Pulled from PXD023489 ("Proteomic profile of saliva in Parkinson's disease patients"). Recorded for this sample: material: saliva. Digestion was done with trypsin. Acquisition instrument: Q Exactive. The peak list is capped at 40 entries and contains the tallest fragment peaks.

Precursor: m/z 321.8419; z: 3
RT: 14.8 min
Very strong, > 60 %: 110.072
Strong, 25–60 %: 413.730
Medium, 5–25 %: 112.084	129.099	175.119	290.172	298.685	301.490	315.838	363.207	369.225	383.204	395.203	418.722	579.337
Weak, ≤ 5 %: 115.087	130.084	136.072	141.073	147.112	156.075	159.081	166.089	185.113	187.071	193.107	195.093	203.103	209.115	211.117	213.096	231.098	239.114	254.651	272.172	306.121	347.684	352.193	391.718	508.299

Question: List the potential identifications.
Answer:
1. HTEARPPR (prob. 99%)

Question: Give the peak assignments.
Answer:
mz,ion
110.07,immonium H
175.12,y1
203.10,internal-TE-CO
211.12,a2
231.10,internal-TE
239.11,b2
254.65,y4-NH3++
272.17,y2
290.17,y5-NH3++
298.69,y5++
315.84,precursor-H2O+++
363.21,y6++
369.23,y3
395.20,b7++
413.73,y7++
508.30,y4-NH3
579.34,y5-NH3

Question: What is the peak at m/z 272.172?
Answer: At m/z 272.172: y2, corresponding to the last 2 residues (PR), charge 1+.